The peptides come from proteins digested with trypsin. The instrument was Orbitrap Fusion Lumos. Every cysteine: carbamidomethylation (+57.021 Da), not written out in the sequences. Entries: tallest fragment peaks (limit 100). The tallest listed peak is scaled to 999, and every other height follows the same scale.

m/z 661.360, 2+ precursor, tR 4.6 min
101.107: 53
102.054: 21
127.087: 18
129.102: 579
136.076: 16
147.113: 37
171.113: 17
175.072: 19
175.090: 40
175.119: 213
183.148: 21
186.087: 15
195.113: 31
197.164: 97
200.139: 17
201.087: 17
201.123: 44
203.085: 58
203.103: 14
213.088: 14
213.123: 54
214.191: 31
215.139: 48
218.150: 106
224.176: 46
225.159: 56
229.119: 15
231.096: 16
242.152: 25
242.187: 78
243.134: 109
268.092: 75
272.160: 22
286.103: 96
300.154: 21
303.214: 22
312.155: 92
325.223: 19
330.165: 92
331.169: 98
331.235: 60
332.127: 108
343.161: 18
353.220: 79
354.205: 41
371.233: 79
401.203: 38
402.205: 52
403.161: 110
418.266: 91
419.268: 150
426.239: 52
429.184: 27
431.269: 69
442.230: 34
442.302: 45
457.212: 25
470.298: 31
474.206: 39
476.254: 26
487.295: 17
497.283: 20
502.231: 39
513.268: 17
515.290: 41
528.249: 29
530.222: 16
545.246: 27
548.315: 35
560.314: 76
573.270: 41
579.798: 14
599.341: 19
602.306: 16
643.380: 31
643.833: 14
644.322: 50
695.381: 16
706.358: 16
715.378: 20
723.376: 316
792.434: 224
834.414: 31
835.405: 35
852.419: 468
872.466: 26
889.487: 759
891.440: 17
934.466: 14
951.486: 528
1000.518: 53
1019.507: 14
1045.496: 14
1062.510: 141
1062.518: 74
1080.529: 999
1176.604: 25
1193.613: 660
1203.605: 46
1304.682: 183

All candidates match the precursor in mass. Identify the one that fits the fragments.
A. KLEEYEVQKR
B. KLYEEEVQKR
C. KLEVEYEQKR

The answer is C, KLEVEYEQKR. Count of matched b and y ions: 11 for A, 8 for B and 16 for C.

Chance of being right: 99%
Explained peaks: 101.107 is a1; 102.054 is imm E; 136.076 is imm Y; 175.119 is y1; 201.123 is EV-28 internal; 214.191 is a2; 215.139 is LE-28 internal; 224.176 is b2-18; 225.159 is b2-17; 229.119 is EV internal; 242.187 is b2; 243.134 is LE internal; 303.214 is y2; 353.220 is b3-18; 354.205 is b3-17; 371.233 is b3; 431.269 is y3; 442.302 is a4; 470.298 is b4; 476.254 is y7(2+); 560.314 is y4; 599.341 is b5; 706.358 is y5-17; 723.376 is y5; 834.414 is y6-18; 835.405 is y6-17; 852.419 is y6; 891.440 is b7; 934.466 is y7-17; 951.486 is y7; 1019.507 is b8; 1062.518 is y8-18; 1080.529 is y8; 1176.604 is y9-17; 1193.613 is y9